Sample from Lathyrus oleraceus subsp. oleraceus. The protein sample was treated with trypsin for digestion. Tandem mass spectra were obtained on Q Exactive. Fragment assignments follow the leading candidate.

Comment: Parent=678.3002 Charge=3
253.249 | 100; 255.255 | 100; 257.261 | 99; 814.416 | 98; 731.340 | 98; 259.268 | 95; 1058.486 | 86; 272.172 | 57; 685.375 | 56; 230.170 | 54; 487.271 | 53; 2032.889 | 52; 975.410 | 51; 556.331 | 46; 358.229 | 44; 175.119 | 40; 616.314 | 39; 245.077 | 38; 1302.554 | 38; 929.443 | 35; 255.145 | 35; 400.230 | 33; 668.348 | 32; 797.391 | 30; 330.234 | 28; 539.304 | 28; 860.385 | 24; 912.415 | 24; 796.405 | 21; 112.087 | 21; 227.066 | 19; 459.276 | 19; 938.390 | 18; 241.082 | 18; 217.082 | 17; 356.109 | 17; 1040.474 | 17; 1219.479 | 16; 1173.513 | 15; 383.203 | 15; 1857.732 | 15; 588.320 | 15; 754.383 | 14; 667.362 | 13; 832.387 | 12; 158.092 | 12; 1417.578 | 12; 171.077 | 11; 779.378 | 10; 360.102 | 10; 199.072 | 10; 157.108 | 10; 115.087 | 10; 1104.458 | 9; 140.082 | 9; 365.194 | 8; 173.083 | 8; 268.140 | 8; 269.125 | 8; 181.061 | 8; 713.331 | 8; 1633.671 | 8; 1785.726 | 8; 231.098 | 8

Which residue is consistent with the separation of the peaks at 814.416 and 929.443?
Observed difference: 115.027. Matching residue: aspartate (D). Residue mass: 115.027.

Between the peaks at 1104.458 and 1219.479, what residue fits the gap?
Gap: 115.021 | Match: aspartate (D) | Residue mass: 115.027

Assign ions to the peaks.
immonium R-NH3 (112.087), y1-H2O (157.108), y1-NH3 (158.092), y1 (175.119), ED-CO internal (217.082), ED-H2O internal (227.066), whole tag (230.170), ED internal (245.077), y2-NH3 (255.145), y2 (272.172), a1 (330.234), b1 (358.229), DED internal (360.102), y3-NH3 (383.203), y3 (400.230), a2 (459.276), b2 (487.271), y4-NH3 (539.304), y4 (556.331), a3 (588.320), b3 (616.314), y5-H2O (667.362), y5-NH3 (668.348), y5 (685.375), b4-H2O (713.331), b4 (731.340), y6-H2O (796.405), y6-NH3 (797.391), y6 (814.416), a5 (832.387), b5 (860.385), y7-NH3 (912.415), y7 (929.443), b6 (975.410), y8-H2O (1040.474), y8 (1058.486), b7 (1104.458), y9 (1173.513), b8 (1219.479), y10 (1302.554), y11 (1417.578), b11 (1633.671), p (2032.889)

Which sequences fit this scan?
[TMT6plex]-QEEDEDEDEERQPR
Estimated confidence: secure, 99%
Next best: none

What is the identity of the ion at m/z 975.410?
The m/z 975.410 peak is b6, meaning the first 6 residues (QEEDED), charge 1+.